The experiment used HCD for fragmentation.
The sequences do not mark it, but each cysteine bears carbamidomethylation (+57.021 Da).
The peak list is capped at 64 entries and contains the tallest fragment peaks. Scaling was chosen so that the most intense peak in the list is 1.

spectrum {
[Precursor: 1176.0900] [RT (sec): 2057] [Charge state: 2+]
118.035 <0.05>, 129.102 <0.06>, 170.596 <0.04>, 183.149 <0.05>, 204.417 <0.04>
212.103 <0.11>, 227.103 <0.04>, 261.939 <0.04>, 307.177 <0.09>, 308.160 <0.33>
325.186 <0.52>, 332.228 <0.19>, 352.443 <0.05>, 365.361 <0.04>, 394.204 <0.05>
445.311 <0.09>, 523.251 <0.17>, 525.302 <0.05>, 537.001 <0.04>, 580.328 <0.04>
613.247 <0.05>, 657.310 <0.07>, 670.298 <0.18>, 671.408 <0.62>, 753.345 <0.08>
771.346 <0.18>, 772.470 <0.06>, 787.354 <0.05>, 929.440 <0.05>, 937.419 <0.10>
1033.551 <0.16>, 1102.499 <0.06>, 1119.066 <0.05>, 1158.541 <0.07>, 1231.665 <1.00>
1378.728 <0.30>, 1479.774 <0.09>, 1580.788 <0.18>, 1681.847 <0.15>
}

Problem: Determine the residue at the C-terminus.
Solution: Lysine (K)

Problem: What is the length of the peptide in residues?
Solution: It has 22 residues.

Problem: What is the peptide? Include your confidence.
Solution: NPISEETTTFPTGGFTPEIGKK
Conf.: 99%
Runners-up: none found

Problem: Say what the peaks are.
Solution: 1231.665 y12 | 671.408 y6 | 325.186 b3 | 308.160 b3-NH3 | 1378.728 y13 | 332.228 y3 | 670.298 b6 | 771.346 b7 | 523.251 b5-H2O | 1033.551 y10 | 1681.847 y16 | 212.103 b2 | 445.311 y4 | 1479.774 y14 | 307.177 b3-H2O | 753.345 b7-H2O | 657.310 int. PISEET | 129.102 y1-H2O | 1102.499 b10-H2O | 525.302 int. PEIGK | 1119.066 y21²⁺ | 394.204 b4-H2O | 227.103 int. PE

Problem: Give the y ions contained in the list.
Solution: y3, y4, y6, y10, y12, y13, y14, y16 and y21.

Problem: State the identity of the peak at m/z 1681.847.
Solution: At m/z 1681.847: y16, corresponding to the last 16 residues (TTTFPTGGFTPEIGKK), charge 1+.

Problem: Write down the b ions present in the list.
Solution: b2, b3, b6 and b7.

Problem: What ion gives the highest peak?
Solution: m/z 1231.665 = y12; the last 12 residues (PTGGFTPEIGKK), charge 1+.